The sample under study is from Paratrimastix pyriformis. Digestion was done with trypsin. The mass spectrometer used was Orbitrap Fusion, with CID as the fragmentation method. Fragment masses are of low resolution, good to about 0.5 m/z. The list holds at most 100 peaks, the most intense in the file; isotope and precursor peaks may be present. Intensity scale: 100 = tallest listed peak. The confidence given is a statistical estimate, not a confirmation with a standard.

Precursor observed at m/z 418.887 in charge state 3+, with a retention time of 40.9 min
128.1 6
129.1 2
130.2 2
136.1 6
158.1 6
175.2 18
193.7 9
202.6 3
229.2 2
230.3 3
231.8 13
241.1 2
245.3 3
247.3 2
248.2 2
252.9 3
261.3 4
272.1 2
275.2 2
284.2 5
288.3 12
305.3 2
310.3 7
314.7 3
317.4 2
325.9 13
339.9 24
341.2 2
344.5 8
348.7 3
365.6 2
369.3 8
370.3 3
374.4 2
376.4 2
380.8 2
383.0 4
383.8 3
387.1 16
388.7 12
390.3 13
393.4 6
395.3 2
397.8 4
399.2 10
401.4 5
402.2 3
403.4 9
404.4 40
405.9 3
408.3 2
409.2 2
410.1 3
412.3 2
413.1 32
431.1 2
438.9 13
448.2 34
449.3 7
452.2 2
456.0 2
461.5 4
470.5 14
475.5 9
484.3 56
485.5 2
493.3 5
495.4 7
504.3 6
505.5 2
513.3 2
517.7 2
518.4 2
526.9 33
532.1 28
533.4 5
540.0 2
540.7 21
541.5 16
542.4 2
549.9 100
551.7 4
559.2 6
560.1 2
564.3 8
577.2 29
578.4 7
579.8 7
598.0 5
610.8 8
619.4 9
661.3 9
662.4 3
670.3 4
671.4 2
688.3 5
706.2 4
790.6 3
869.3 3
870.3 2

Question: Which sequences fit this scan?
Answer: [TMT6plex]-RYEEC[Carbamidomethyl]LR
ID confidence: very strong

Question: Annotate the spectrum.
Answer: immonium Y at 136.1 | y1 at 175.2 | b1^2 at 193.7 | y2 at 288.3 | b3^2 at 339.9 | b4^2 at 404.4 | precursor-18^3 at 413.1 | y3 at 448.2 | y3+i at 449.3 | b5-18^2 at 475.5 | b5^2 at 484.3 | b6^2 at 540.7 | y4 at 577.2 | y4+i at 578.4 | b3-17 at 661.3 | b3-17+i at 662.4 | y5 at 706.2 | y6 at 869.3 | y6+i at 870.3

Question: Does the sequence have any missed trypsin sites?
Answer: No cut occurred after R1, so the count is 1.

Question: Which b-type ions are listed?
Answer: b1, b3, b4, b5 and b6.

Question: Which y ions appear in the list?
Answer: y1, y2, y3, y4, y5 and y6.

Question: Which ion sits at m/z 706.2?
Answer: The signal at m/z 706.2 is annotated y5: the last 5 residues (EECLR), charge 1+.